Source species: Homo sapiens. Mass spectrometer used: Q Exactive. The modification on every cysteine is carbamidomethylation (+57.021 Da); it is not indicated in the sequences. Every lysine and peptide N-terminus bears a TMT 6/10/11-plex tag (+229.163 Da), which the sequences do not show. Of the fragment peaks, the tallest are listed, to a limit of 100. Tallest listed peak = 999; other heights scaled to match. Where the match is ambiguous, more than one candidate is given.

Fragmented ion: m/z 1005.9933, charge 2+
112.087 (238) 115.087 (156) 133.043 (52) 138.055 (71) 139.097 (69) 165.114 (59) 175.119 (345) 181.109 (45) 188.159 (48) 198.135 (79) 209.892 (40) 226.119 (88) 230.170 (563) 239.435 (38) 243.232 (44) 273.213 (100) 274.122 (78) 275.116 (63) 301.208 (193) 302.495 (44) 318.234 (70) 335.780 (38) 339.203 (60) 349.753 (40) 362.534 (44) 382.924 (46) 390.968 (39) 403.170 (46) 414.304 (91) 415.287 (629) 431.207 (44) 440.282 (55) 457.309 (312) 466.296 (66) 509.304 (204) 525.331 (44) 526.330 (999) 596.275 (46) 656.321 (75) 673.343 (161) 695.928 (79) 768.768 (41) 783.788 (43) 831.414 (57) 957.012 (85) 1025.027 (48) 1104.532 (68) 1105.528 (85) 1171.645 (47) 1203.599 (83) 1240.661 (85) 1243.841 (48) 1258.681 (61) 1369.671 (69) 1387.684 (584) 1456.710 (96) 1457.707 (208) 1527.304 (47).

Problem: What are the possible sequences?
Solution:
1. ARS[Phospho]PSVAAMASPQLCR (98%)

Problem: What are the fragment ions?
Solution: {"526.330": "b3-98", "1387.684": "y13", "230.170": "intact tag", "175.119": "y1", "457.309": "b2", "112.087": "imm R-17", "301.208": "b1", "673.343": "y5", "273.213": "a1", "1456.710": "y14-98", "226.119": "internal PQ", "1240.661": "b11-98", "1105.528": "y10 M+1", "957.012": "parent-98^2+", "1203.599": "y11", "274.122": "internal LC", "656.321": "y5-17", "1369.671": "y13-18", "1104.532": "y10", "339.203": "internal PQL", "831.414": "y7", "440.282": "b2-17", "133.043": "imm C(cam)", "431.207": "y3-17"}

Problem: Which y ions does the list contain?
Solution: y1, y5, y7, y10, y11 and y13.